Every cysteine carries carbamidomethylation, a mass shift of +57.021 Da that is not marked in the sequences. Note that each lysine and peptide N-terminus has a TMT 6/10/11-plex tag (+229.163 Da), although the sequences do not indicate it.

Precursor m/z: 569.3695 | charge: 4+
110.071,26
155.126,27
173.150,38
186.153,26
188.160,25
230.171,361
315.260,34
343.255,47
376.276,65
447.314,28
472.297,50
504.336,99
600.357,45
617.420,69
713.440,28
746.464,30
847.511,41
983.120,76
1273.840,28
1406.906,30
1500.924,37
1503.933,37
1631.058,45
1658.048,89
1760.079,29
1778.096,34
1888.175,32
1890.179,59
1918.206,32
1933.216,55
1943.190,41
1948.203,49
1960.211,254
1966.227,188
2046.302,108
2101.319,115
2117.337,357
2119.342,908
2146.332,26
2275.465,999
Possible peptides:
  LEQIKKTELGAK [0.90]
Elemental formula: C92[13C]16H188N20[15N]4O27; Calculated monoisotopic mass: 2273.4494 Da; Precursor mass error: -0.2 ppm; Share of listed intensity explained: 21%; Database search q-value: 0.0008; Protein: Eukaryotic translation initiation factor 3 subunit A (EIF3A, Q14152); Neutral mass: 2273.449 Da; Residues whose order the peaks leave open: none
Annotated peaks: tag ion at 230.171; y3 at 504.336; b8 at 1658.048; y4 at 617.420; y1 at 376.276; b2 at 472.297; b1 at 343.255; b3 at 600.357; y6 at 847.511; a1 at 315.260; y5 at 746.464; b4 at 713.440; y2 at 447.314

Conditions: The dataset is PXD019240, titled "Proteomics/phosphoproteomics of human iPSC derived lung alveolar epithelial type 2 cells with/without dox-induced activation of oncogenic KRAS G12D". The sample material stems from Homo sapiens. Proteins were proteolysed with trypsin. Spectra were acquired on Q Exactive HF-X. Charge deconvolution was applied to those fragments whose charge was readable.